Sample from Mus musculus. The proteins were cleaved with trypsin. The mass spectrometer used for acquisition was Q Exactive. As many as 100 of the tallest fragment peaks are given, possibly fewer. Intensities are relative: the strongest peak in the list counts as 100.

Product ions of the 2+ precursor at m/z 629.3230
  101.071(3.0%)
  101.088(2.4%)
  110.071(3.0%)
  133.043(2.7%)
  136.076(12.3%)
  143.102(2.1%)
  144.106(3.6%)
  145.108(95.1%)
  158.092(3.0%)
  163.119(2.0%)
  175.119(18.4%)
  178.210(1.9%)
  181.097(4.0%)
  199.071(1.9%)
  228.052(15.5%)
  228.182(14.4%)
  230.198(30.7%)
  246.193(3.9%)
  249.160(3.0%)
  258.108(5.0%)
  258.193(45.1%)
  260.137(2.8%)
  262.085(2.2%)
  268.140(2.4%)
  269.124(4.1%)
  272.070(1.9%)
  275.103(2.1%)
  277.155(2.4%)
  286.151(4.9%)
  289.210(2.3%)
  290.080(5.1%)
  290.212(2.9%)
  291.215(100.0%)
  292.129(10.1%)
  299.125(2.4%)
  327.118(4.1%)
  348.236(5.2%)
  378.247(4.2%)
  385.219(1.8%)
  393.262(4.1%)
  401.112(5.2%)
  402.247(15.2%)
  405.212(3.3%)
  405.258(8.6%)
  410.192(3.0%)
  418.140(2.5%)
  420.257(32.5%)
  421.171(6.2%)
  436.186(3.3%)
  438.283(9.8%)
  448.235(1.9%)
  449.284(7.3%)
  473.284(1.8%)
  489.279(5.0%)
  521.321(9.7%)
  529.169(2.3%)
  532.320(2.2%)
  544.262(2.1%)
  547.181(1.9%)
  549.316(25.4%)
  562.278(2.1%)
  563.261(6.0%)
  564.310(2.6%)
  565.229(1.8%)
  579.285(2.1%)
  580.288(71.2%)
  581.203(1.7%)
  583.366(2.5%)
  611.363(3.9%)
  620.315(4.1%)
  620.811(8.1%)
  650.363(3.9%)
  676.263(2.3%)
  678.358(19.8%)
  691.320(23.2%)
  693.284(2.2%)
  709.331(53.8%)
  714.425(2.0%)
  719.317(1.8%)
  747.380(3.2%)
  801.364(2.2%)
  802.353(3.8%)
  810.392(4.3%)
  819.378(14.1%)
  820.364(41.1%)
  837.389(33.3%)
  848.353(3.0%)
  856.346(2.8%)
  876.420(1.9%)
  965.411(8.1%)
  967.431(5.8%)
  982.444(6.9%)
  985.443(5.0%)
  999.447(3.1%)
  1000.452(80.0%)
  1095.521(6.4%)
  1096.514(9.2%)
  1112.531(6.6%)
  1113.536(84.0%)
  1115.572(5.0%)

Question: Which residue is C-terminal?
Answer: That is lysine (K).

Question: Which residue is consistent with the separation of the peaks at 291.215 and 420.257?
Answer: Observed difference: 129.042. Matching residue: glutamate (E). Residue mass: 129.043.

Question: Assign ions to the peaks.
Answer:
- 291.215: y1
- 420.257: y2
- 580.288: y3
- 709.331: y4
- 837.389: y5
- 1000.452: y6
- 258.193: b1
- 549.316: b3
- 678.358: b4
- 967.431: b6
- 402.247: y2-H2O
- 562.278: y3-H2O
- 563.261: y3-NH3
- 691.320: y4-H2O
- 819.378: y5-H2O
- 410.192: y5-H2O++
- 982.444: y6-H2O
- 230.198: a1
- 393.262: a2
- 521.321: a3
- 650.363: a4
- 620.315: p-H2O++
- 620.811: p-NH3++
- 258.108: QE internal
- 262.085: EC[Carbamidomethyl]-CO internal
- 272.070: EC[Carbamidomethyl]-H2O internal
- 290.080: EC[Carbamidomethyl] internal
- 292.129: YQ internal
- 418.140: QEC[Carbamidomethyl] internal
- 421.171: YQE internal
- 547.181: QEC[Carbamidomethyl]E internal
- 581.203: YQEC[Carbamidomethyl] internal
- 101.071: imm Q
- 133.043: imm C(cam)
- 136.076: imm Y
- 145.108: tag ion

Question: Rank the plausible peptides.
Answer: [iTRAQ4plex]-LYQEC[Carbamidomethyl]EK[iTRAQ4plex]
Probability correct: 0.99

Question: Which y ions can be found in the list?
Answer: y1, y2, y3, y4, y5 and y6.

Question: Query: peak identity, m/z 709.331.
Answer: m/z 709.331 is assigned as y4, that is, the last 4 residues (ECEK), charge 1+.

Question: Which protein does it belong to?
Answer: Heat shock 70 kDa protein 4L (Hspa4l, P48722), residues 266 to 272.